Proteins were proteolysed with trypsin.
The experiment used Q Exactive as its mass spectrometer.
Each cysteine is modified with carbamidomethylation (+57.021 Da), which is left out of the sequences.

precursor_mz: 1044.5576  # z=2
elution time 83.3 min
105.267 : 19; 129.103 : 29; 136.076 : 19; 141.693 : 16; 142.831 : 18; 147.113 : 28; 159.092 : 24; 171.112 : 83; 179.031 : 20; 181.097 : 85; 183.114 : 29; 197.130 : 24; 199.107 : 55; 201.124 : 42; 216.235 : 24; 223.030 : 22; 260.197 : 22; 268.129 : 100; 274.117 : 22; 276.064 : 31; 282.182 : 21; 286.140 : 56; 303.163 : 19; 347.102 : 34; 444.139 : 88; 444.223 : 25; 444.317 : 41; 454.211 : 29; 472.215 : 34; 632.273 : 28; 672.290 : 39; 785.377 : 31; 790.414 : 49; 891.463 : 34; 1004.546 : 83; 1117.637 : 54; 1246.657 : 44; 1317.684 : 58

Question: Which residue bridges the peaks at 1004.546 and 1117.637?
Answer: The separation is 113.091, consistent with leucine or isoleucine (L/I) at residue mass 113.084.

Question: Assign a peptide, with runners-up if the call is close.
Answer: {"ISVPTSWAELLTACDALIK": "99%"}

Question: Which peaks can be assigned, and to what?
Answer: y1-H2O = 129.103; y1 = 147.113; W immonium = 159.092; b2-H2O = 183.114; b2 = 201.124; y2 = 260.197; int(PTS-H2O) = 268.129; b3-H2O = 282.182; int(PTS) = 286.140; int(ACD) = 347.102; y4 = 444.317; y7 = 790.414; y8 = 891.463; y9 = 1004.546; y10 = 1117.637; y11 = 1246.657

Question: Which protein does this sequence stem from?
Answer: ABC transporter, solute-binding protein (FUT82_12855, A0A0B7H1U7, Treponema phagedenis), residues 158 to 176.

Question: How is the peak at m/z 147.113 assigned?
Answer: The peak at m/z 147.113 is the ion y1, which here means the last residue (K), charge 1+.

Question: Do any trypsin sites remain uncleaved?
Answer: There are none.